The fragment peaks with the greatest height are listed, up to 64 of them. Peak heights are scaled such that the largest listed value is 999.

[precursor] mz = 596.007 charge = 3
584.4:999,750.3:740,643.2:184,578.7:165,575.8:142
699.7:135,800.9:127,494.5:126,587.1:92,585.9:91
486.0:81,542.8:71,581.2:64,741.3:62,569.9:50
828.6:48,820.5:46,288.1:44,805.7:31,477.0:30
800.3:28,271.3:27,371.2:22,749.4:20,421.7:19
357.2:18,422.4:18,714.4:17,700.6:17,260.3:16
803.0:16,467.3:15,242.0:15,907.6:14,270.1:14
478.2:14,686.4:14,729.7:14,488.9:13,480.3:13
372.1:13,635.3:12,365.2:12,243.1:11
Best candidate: WTTLNSLQLHGLQLR[+6.0201] (firm)
PTMs: a heavy SILAC label on R15
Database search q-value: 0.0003
Taxon: Homo sapiens
Precursor neutral mass: 1784.999 Da
Order taken from the database: Q8-R15
Fragment matches: 486.0 = y8^2 | 542.8 = y9^2 | 585.9 = y10^2 | 643.2 = y11^2 | 699.7 = y12^2 | 750.3 = y13^2 | 800.9 = y14^2 | 288.1 = b2 | 494.5 = y13-18^3 | 371.2 = b3-18

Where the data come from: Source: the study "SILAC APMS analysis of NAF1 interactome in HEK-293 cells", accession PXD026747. Sample origin: Homo sapiens. The sample: strain: Flp-In T-REx 293; material: cells; time: 3 h induction. Proteolysis: trypsin. Tandem mass spectra were obtained on LTQ Orbitrap Elite. Fragment m/z values are accurate only to about 0.5.